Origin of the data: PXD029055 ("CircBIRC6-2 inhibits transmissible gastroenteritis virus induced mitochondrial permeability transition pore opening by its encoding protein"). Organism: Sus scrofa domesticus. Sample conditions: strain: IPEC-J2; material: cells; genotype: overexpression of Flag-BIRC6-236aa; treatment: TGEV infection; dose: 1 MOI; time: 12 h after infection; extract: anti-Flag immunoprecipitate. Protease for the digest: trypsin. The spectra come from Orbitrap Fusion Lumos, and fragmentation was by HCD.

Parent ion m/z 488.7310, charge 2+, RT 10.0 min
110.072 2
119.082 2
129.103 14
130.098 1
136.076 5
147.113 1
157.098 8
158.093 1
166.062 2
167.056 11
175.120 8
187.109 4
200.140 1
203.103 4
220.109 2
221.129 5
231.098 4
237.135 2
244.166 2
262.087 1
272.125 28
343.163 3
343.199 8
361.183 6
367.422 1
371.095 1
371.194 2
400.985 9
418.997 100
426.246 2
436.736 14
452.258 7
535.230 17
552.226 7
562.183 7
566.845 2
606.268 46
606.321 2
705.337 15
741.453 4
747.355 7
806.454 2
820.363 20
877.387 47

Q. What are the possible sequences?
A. VGDVAC[+71.0371]GER
ID confidence: good, 90%

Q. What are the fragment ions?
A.
m/z 129.103: a2
m/z 157.098: b2
m/z 158.093: y1-NH3
m/z 175.120: y1
m/z 272.125: b3
m/z 343.163: GDVA internal
m/z 343.199: a4
m/z 361.183: y3
m/z 371.194: b4
m/z 535.230: y4
m/z 606.268: y5
m/z 705.337: y6
m/z 820.363: y7
m/z 877.387: y8